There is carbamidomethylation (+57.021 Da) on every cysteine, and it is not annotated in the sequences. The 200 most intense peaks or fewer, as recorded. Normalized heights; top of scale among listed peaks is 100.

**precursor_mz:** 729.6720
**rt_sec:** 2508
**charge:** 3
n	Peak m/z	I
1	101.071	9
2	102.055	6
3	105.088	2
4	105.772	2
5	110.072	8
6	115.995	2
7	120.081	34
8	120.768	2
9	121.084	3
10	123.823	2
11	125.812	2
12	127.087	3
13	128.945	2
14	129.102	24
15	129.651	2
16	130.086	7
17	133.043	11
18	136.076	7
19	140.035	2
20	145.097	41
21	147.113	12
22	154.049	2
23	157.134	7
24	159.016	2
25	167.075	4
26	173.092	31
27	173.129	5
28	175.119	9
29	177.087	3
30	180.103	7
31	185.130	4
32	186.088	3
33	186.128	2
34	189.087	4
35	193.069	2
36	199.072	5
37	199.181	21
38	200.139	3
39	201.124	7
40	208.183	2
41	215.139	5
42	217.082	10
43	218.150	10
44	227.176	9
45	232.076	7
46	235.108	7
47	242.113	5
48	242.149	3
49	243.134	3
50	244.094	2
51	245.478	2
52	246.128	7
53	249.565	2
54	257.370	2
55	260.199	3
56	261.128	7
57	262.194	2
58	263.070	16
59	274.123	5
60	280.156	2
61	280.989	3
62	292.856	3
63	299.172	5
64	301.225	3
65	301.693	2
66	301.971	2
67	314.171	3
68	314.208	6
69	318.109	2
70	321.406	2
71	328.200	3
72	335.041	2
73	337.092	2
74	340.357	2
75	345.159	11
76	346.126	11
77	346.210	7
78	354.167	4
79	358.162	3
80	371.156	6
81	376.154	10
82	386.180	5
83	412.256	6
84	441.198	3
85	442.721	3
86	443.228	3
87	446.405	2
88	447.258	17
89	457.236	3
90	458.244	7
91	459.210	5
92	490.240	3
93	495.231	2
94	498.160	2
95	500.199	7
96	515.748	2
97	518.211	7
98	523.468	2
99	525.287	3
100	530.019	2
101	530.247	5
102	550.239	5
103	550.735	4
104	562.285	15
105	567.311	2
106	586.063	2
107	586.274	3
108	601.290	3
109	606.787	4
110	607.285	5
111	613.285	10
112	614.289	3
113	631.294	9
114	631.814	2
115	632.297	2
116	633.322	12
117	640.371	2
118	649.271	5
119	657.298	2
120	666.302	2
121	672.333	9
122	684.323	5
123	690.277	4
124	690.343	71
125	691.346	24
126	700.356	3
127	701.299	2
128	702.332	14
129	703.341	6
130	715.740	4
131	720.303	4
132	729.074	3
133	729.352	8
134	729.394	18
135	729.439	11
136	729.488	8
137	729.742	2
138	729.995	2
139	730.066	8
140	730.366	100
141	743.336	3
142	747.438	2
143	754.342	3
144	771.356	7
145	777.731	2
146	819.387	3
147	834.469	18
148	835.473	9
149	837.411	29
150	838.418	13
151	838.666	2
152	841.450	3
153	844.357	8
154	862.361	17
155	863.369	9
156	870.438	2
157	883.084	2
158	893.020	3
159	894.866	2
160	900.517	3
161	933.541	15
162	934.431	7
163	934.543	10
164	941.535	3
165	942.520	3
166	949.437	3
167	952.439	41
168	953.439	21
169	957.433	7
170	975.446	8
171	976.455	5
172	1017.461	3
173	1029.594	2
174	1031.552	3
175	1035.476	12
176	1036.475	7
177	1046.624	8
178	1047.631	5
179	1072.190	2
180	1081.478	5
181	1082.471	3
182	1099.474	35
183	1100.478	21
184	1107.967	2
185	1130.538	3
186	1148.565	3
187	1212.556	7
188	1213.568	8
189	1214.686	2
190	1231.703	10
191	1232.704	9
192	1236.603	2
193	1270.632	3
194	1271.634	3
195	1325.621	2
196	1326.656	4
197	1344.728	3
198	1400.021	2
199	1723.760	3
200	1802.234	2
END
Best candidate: TASEELACLLM[Oxidation]DFGADTQAK (prob. 0.99)
Mods: oxidation on M11
Theoretical neutral mass: 2185.9871 Da
Precursor mass error: +3.2 ppm
Share of listed intensity explained: 60%
Organism: Homo sapiens
Measured neutral mass: 2185.994 Da
Stretches of unproven order: T1-A2, S3-E5
Peak identities:
m/z 101.071: Imm-Q
m/z 102.055: Imm-E
m/z 120.081: Imm-F
m/z 121.084: Imm-F isotope
m/z 129.102: y1-H2O
m/z 130.086: y1-NH3
m/z 133.043: Imm-C(cam)
m/z 145.097: a2
m/z 147.113: y1
m/z 157.134: internal LA-CO
m/z 173.092: b2
m/z 185.130: internal LA
m/z 189.087: internal SE-CO
m/z 199.072: internal SE-H2O
m/z 199.181: internal LL-CO
m/z 200.139: y2-H2O
m/z 201.124: y2-NH3
m/z 215.139: internal EL-CO
m/z 217.082: internal SE
m/z 218.150: y2
m/z 227.176: internal LL
m/z 232.076: internal AC
m/z 242.113: b3-H2O
m/z 243.134: internal EL
m/z 244.094: internal GAD
m/z 246.128: internal CL-CO
m/z 261.128: internal LM[Oxidation]
m/z 263.070: internal M[Oxidation]D
m/z 274.123: internal CL
m/z 314.171: internal ELA
m/z 328.200: y3-H2O
m/z 345.159: internal LAC
m/z 346.126: internal SEE
m/z 346.210: y3
m/z 371.156: b4-H2O
m/z 376.154: internal LM[Oxidation]D
m/z 447.258: y4
m/z 458.244: internal LACL
m/z 459.210: internal SEEL
m/z 500.199: b5-H2O
m/z 518.211: b5
m/z 550.239: y10²⁺
m/z 562.285: y5
m/z 606.787: y11²⁺
m/z 607.285: y11²⁺ isotope
m/z 613.285: b6-H2O
m/z 614.289: b6-H2O isotope
m/z 631.294: b6
m/z 632.297: b6 isotope
m/z 633.322: y6
m/z 672.333: y7-H2O
m/z 684.323: b7-H2O
m/z 690.343: y7
m/z 691.346: y7 isotope
m/z 702.332: b7
m/z 703.341: b7 isotope
m/z 743.336: y13²⁺
m/z 837.411: y8
m/z 838.418: y8 isotope
m/z 844.357: b8-H2O
m/z 862.361: b8
m/z 863.369: b8 isotope
m/z 934.431: y9-H2O
m/z 952.439: y9
m/z 953.439: y9 isotope
m/z 957.433: b9-H2O
m/z 975.446: b9
m/z 976.455: b9 isotope
m/z 1035.476: y10-CH4SO
m/z 1036.475: y10-CH4SO isotope
m/z 1099.474: y10
m/z 1100.478: y10 isotope
m/z 1148.565: y11-CH4SO
m/z 1212.556: y11
m/z 1213.568: y11 isotope

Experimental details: The sample was sourced from Homo sapiens. Sample conditions: clinical group: histologically normal; time: fetal; material: ovary; extract: basic reversed-phase peptide fractionation; method: basic reversed-phase fractionation, LTQ Orbitrap Velos; fraction: 18. The digesting enzyme was trypsin. Spectra were acquired by HCD fragmentation.